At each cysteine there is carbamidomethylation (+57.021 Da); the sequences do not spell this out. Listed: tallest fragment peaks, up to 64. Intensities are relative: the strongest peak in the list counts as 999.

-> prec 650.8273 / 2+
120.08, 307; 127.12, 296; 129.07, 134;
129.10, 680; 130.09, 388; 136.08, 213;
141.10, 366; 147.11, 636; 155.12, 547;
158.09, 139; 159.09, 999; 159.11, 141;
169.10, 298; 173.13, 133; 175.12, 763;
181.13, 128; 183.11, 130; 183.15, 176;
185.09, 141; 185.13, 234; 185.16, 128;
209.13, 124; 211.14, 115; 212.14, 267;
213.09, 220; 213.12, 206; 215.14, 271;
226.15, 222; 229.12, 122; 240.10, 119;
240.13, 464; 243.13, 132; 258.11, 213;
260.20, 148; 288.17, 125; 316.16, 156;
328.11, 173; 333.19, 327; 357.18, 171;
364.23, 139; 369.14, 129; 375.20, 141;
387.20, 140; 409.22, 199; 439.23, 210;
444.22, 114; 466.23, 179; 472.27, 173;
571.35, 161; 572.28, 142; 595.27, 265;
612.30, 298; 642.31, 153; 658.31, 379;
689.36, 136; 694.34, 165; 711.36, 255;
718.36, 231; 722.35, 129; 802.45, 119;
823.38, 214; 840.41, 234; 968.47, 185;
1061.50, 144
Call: [Delta:H(2)C(2)]-KAEQEVEQWK
Chance of being right: 0.80
Observed mass: 1299.640 Da
Peak annotations: 147.11 [y1], 333.19 [y2], 689.36 [y5], 155.12 [b1], 226.15 [b2], 612.30 [b5], 711.36 [b6], 840.41 [b7], 968.47 [b8], 129.10 [y1-18], 130.09 [y1-17], 316.16 [y2-17], 444.22 [y3-17], 572.28 [y4-18], 209.13 [b2-17], 466.23 [b4-17], 595.27 [b5-17], 694.34 [b6-17], 823.38 [b7-17], 127.12 [a1], 642.31 [precursor-17^2], 357.18 [int(QEV)], 159.09 [immonium W]

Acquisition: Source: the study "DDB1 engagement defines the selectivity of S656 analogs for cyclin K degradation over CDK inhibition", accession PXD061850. The sample analysed here came from Homo sapiens. Proteins were digested with trypsin. Mass spectrometer Q Exactive HF, fragmentation HCD.